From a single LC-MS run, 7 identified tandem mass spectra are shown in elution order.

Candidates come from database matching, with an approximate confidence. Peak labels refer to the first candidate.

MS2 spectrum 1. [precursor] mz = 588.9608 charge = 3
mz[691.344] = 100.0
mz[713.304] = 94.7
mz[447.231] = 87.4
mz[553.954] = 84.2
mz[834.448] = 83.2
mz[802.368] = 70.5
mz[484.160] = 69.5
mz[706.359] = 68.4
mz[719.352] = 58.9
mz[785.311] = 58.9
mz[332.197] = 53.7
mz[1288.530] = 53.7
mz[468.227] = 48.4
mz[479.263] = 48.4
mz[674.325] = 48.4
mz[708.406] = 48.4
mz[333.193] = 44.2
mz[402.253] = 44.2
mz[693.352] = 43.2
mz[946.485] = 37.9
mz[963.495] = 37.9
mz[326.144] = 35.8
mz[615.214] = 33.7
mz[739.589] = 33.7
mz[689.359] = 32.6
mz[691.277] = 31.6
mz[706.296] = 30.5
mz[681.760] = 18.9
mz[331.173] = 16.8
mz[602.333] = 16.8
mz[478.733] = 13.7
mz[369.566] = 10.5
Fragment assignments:
834.448 → y7
802.368 → b7
332.197 → y3
479.263 → y4
674.325 → b6
963.495 → y8
689.359 → y6-NH3
Proposed sequence: KMGIDEQEQNLFGQK, probability 90%

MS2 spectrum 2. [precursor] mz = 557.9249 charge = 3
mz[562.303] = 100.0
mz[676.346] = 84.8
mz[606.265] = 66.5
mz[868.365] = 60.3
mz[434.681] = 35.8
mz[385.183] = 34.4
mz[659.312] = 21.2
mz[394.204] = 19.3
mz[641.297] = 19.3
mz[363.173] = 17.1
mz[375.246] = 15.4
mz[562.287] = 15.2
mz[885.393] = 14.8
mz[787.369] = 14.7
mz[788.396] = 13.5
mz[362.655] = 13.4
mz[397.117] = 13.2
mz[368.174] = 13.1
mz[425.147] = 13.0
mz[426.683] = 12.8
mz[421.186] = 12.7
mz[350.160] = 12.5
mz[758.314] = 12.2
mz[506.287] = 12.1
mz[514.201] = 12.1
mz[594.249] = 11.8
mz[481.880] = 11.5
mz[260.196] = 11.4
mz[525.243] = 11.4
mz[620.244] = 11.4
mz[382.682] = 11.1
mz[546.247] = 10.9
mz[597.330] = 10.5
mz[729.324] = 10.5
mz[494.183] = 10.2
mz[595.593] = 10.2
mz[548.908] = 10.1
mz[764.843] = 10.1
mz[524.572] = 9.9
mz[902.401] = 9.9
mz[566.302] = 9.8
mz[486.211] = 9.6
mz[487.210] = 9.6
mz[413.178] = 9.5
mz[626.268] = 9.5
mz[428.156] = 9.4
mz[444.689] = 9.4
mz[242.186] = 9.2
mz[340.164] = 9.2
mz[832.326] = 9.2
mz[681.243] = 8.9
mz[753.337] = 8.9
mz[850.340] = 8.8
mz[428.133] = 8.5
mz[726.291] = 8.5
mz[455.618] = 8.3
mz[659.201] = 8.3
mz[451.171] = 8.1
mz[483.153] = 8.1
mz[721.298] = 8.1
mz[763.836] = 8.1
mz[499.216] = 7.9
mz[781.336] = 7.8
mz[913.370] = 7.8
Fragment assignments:
562.303 → y5
676.346 → y6
606.265 → b5
868.365 → b7
434.681 → b7 2+
368.174 → b3-H2O
260.196 → y2
525.243 → y9-NH3 2+
902.401 → y8-NH3
242.186 → y2-H2O
753.337 → b6
Proposed sequence: FTHYGFDQNGMNLK, probability 90%

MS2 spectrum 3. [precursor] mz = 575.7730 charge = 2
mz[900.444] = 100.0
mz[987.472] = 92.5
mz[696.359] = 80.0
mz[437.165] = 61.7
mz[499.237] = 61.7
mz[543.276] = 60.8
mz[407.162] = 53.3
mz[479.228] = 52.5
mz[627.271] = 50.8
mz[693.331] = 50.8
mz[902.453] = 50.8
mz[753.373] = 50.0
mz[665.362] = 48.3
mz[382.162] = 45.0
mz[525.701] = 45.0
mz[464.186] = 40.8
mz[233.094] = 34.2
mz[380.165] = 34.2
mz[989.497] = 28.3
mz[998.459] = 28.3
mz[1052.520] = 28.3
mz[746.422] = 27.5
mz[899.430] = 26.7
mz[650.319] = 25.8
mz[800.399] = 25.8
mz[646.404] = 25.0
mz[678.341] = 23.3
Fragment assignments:
900.444 → y8
987.472 → y9
696.359 → y6
753.373 → y7
233.094 → b2-H2O
380.165 → b3-H2O
678.341 → y6-H2O
Proposed sequence: YSFGSDFVTK, probability 90%

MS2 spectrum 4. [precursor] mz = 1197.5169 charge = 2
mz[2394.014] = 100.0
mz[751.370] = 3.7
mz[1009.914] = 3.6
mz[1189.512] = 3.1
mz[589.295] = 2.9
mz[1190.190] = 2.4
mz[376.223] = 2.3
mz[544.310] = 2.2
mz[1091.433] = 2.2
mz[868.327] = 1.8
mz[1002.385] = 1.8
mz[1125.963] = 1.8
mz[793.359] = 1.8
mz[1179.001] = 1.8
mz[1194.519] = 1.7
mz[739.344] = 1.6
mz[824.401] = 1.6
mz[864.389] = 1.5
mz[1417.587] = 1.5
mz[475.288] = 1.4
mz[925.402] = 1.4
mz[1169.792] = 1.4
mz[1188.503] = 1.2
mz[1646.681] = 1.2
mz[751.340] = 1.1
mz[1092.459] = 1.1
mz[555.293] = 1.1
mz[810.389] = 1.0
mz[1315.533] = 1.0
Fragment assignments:
2394.014 → p
1009.914 → y17 2+
589.295 → y5
376.223 → b3
1091.433 → y18 2+
1194.519 → b10
864.389 → b7
475.288 → b4
1188.503 → p-H2O 2+
1315.533 → y11
Proposed sequence: LVYVC[Carbamidomethyl]DNNTDFEDGYENAQK, probability 90%

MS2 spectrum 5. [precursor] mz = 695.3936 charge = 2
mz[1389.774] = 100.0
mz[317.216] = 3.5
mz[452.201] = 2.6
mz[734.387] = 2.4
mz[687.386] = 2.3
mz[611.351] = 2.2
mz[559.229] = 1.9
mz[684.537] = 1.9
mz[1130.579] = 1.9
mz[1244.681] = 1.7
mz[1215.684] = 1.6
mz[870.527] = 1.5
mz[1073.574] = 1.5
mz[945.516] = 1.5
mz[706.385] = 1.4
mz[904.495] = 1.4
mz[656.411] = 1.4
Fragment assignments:
1389.774 → p
317.216 → y3
734.387 → b6
1130.579 → b10
870.527 → y8
1073.574 → b9
706.385 → a6
656.411 → y6
Proposed sequence: ARYEITPLEGLK, probability 90%

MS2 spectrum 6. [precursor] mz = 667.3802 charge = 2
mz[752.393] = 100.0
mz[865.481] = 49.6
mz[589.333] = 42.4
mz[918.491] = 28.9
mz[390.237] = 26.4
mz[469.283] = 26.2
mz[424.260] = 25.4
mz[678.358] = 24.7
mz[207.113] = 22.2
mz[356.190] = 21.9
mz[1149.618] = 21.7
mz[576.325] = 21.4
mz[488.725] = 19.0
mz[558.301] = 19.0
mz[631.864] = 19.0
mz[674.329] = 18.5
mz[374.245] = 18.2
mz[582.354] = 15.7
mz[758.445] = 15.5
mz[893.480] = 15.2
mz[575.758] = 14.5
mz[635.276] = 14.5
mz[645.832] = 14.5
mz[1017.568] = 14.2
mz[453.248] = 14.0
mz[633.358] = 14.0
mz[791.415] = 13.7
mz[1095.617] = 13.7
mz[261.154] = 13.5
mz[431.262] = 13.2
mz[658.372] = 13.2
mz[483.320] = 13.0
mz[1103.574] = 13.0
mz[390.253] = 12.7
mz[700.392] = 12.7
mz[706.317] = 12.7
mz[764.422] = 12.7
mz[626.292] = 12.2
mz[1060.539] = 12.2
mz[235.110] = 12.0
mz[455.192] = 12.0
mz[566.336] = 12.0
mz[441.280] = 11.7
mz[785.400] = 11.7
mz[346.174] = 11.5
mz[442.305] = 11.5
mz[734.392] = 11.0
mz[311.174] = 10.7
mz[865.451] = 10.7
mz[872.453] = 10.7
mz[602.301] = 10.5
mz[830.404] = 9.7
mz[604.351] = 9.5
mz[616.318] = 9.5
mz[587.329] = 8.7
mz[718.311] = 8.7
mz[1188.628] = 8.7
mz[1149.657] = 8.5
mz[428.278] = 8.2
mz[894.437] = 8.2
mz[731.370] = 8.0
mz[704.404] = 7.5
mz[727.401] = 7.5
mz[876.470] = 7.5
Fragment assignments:
752.393 → y6
865.481 → y7
589.333 → y5
390.237 → int(LLY)
469.283 → b5
356.190 → b4
1149.618 → y10
631.864 → y11 2+
374.245 → y3
582.354 → b6
261.154 → y2
658.372 → p-H2O 2+
441.280 → a5
734.392 → y6-H2O
727.401 → b7-H2O
Proposed sequence: AIGNLLYSQLNK, probability 99%

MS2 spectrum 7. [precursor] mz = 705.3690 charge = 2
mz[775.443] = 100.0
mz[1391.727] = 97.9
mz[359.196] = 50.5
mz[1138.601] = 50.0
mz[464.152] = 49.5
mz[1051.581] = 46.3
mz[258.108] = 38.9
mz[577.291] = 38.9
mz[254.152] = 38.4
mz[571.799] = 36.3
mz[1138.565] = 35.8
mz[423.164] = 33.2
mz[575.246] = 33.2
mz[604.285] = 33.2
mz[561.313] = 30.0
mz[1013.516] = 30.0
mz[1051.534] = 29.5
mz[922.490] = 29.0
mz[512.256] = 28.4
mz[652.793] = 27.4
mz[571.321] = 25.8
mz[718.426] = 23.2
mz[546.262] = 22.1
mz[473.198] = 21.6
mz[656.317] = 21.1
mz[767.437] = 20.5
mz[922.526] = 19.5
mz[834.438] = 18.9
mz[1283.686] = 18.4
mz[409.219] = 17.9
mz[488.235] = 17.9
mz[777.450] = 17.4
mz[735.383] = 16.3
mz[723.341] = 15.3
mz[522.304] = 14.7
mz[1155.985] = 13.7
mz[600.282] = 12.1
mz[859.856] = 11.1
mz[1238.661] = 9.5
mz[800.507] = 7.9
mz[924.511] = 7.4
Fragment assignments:
775.443 → y7
359.196 → b4
1138.601 → y10
254.152 → b3-H2O
718.426 → y6
922.526 → y8
409.219 → y3
488.235 → b5
522.304 → y4
Proposed sequence: ATVSEFGPVLFSR, probability 90%

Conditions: Source organism: Flavobacterium johnsoniae. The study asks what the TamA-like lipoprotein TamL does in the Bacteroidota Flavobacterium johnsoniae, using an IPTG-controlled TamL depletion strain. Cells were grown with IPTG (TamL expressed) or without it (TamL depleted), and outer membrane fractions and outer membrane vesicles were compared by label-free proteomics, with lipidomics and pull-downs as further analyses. Sample conditions: medium: CYE medium. Enzyme used for proteolysis: trypsin. Acquisition instrument: timsTOF Pro.